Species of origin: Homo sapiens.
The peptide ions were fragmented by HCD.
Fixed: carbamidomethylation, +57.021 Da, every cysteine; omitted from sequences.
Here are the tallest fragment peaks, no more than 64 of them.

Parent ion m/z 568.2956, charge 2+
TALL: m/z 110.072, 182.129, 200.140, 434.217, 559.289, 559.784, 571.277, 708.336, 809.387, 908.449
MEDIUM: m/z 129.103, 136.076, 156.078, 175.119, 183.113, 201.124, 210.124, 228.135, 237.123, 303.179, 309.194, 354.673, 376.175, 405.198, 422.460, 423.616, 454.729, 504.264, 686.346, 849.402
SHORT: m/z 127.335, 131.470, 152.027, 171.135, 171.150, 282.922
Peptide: QVVTHHMQR
Confidence: secure, 99%
Formula: C47H78N18O13S
Share of listed intensity explained: 86%
Observed mass: 1134.577 Da
Order taken from the database: none
Fragment annotation: imm. H (110.072) | y1+ (175.119) | internal VT-H2O (183.113) | a2+ (200.140) | internal VT (201.124) | b2-H2O+ (210.124) | b2+ (228.135) | y2+ (303.179) | b3-H2O+ (309.194) | y5++ (354.673) | internal THH (376.175) | y6++ (405.198) | y3+ (434.217) | y7++ (454.729) | y8++ (504.264) | precursor-H2O++ (559.289) | precursor-NH3++ (559.784) | y4+ (571.277) | y5+ (708.336) | y6+ (809.387) | y7+ (908.449)